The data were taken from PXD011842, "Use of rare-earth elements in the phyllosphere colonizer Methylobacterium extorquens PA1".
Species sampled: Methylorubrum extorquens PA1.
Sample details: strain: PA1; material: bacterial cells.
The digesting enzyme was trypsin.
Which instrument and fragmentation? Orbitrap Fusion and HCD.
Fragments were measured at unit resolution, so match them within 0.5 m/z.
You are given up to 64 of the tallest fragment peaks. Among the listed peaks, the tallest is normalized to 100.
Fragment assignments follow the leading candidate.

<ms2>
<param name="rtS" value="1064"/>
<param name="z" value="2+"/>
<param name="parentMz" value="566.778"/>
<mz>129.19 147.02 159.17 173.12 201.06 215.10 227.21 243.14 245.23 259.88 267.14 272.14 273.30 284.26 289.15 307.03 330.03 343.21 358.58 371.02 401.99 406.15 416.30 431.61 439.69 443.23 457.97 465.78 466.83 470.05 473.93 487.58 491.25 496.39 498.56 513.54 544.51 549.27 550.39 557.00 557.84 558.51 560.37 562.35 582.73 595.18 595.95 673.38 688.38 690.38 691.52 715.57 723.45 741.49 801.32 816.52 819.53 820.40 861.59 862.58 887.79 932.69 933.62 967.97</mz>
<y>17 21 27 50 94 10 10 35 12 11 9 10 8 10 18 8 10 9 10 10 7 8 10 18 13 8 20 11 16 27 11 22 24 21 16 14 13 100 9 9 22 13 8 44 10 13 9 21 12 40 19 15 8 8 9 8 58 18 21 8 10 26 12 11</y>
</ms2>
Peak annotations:
- 147.02: y1+
- 289.15: y3+
- 491.25: y5+
- 562.35: y6+
- 690.38: y7+
- 819.53: y8+
- 466.83: y9++
- 201.06: b2+
- 443.23: b4+
- 272.14: y3-NH3+
- 673.38: y7-NH3+
- 173.12: a2+
- 816.52: a8+
- 557.84: prec-H2O++
- 691.52: y7+ M+1
- 820.40: y8+ M+1
Putative IDs:
#1 AEIEQASDAAK | 0.99
Modified residues: none
Theoretical neutral mass: 1131.5408 Da
Bond coverage: 7 of 10
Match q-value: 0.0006
Protein match: Peptide chain release factor 2 (prfB, A0AAX3W9U9)
Protein positions: 3-13
Organism: Methylorubrum extorquens
Measured neutral mass: 1131.541 Da
Order not fixed by the main ion series: A1-E2, S7-D8